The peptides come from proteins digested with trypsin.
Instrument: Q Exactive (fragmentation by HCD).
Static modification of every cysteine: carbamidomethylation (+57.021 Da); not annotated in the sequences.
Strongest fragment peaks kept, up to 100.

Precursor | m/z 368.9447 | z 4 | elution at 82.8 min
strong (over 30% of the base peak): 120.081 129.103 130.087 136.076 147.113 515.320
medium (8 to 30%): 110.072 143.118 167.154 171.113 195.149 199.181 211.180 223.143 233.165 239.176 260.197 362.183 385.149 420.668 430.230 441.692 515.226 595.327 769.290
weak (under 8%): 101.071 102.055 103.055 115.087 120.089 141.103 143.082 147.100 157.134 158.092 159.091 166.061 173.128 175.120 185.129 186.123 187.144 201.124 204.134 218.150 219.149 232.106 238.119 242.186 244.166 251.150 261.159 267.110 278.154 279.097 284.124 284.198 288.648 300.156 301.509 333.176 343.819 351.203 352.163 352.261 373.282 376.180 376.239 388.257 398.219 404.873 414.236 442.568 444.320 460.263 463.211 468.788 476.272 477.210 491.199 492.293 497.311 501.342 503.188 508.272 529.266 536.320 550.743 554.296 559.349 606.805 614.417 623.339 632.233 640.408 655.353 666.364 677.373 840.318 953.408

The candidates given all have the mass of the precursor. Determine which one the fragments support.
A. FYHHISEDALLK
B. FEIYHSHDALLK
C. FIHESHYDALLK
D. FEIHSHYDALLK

The answer is FIHESHYDALLK, option C. b and y ions matched to peaks: 10 for A, 10 for B, 15 for C and 12 for D.

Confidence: near certain
Peak identities:
mz,ion
102.055,imm. E
110.072,imm. H
120.081,imm. F
129.103,y1-H2O
130.087,y1-NH3
136.076,imm. Y
147.113,y1
157.134,int. AL-CO
185.129,int. AL
187.144,y3++
233.165,a2
242.186,y2-H2O
251.150,int. IH
260.197,y2
261.159,b2
267.110,int. HE
279.097,int. YD
300.156,int. DAL
343.819,b8+++
373.282,y3
376.180,b6++
398.219,b3
404.873,y10+++
442.568,y11+++
444.320,y4
491.199,int. HESH
503.188,int. SHYD
515.226,b8++
529.266,y9-H2O++
550.743,b9++
559.349,y5
606.805,y10++